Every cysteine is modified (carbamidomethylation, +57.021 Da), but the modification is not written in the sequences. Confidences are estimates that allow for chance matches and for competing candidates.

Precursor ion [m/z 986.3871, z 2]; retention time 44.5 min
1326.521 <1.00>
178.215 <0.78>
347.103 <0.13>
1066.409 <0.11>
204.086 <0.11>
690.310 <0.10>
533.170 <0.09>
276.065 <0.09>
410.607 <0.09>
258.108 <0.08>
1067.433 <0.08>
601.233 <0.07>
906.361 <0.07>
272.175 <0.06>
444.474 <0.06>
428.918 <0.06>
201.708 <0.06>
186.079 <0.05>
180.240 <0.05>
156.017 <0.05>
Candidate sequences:
1) GEACDIPYCTDNCGSPR	fairly high, 90%
Mods: only the fixed ones; Precursor mass error: +2.0 ppm; Explained intensity: 55%; Cleavages seen: 7 of 16; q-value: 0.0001; Measured neutral mass: 1970.760 Da
Assigned peaks: 258.11 b3; 272.18 y2; 276.07 CD internal; 347.10 ACD internal; 533.17 b5; 690.31 y6; 906.36 b8; 1066.41 b9; 1326.52 y11

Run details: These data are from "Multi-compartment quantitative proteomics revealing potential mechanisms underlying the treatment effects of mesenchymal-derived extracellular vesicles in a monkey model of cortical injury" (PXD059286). The material is from Macaca mulatta. Sample details: material: depleted plasma; health: cortical injury of primary motor cortex; time: 14 days after injury (before second infusion). Digestion was done with trypsin. Spectra were acquired by HCD fragmentation; the instrument was Orbitrap Fusion Lumos.